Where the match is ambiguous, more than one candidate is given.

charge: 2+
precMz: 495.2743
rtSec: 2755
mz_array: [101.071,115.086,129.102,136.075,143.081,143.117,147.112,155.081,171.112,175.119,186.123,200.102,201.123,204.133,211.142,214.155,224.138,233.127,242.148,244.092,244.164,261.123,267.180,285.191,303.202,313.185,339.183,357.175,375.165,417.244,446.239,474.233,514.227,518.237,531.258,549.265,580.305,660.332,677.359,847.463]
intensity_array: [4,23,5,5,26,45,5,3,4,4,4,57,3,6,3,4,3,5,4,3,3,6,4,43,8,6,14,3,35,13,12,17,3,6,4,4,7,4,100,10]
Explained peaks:
m/z 147.11: y1 +K
m/z 204.13: y2 +G
m/z 303.20: y3 +V
m/z 417.24: y4 +N
m/z 580.31: y5 +Y
m/z 677.36: y6 +P
m/z 339.18: y6^2+
m/z 847.46: y8 +GI
m/z 143.08: b2 +AA
m/z 200.10: b3 +G
m/z 313.19: b4 +I
m/z 129.10: y1-H2O
m/z 186.12: y2-H2O
m/z 285.19: y3-H2O
m/z 660.33: y6-NH3
m/z 115.09: a2
m/z 143.12: internal GI-CO
m/z 171.11: internal GI
m/z 211.14: internal IP
m/z 233.13: internal PY-CO
m/z 242.15: internal AGI
m/z 261.12: internal PY
m/z 375.17: internal PYN
m/z 474.23: internal PYNV
m/z 531.26: internal PYNVG
m/z 136.08: immonium Y
Possible sequences:
- AAGIPYNVGK: very strong
Elemental formula: C45H72N12O13
Calculated monoisotopic mass: 988.5342 Da
Error: -0.1 ppm
Intensity explained: 89%
Bond coverage: 8 of 9
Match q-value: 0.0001
From protein: Dihydrolipoyl dehydrogenase (AXG93_2015s1160, A0A176W2X0)
Protein's organism: Marchantia polymorpha
Neutral mass: 988.534 Da
Residues whose order the peaks leave open: none

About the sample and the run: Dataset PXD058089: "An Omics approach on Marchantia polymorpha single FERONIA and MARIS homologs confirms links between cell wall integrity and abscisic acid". Taxon: Marchantia polymorpha. The sample: run type: fraction series; material: thallus with rhizoids; pooled conditions: Tak-1, Tak-2, Mpfer-1, Mpmri-1; extract: strong cation exchange fractionation; fraction: SCX fraction 5. The digesting enzyme was trypsin. The instrument in this experiment was Q Exactive Plus; ions were fragmented by HCD.